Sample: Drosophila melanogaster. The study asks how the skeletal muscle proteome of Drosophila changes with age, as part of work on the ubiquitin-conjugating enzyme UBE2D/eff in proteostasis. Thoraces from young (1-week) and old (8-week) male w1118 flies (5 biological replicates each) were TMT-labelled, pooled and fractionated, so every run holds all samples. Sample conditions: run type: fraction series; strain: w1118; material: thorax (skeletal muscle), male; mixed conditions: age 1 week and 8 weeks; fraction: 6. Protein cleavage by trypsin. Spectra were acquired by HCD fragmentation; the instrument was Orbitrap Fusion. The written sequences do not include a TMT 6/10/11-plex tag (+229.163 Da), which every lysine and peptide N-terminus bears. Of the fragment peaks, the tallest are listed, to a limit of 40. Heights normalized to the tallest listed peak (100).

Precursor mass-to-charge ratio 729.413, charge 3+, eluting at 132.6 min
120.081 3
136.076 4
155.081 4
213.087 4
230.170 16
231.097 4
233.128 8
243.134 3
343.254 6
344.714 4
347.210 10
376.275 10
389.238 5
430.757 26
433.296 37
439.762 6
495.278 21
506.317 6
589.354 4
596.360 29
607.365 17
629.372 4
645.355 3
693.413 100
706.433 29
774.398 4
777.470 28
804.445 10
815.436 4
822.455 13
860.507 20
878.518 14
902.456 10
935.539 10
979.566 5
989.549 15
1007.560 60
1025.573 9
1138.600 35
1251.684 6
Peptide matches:
#1 LYTVATEMILEPYGK | 99%
Monoisotopic mass: 2185.2110 Da
Matched intensity: 82%
From protein: Probable pseudouridine-5'-phosphatase (Gs1l, Q94529)
Residues the ladder does not order: none
Explained peaks: {"136.076": "immonium Y", "213.087": "TE-H2O internal", "230.170": "intact tag", "231.097": "TE internal", "243.134": "LE internal", "343.254": "b1", "347.210": "y4^2+", "376.275": "y1", "433.296": "y2", "506.317": "b2", "589.354": "b3-H2O", "596.360": "y3", "607.365": "b3", "693.413": "y4", "706.433": "b4", "777.470": "b5", "804.445": "y5-H2O", "822.455": "y5", "860.507": "b6-H2O", "878.518": "b6", "935.539": "y6", "979.566": "a7", "989.549": "b7-H2O", "1007.560": "b7", "1138.600": "b8", "1251.684": "b9"}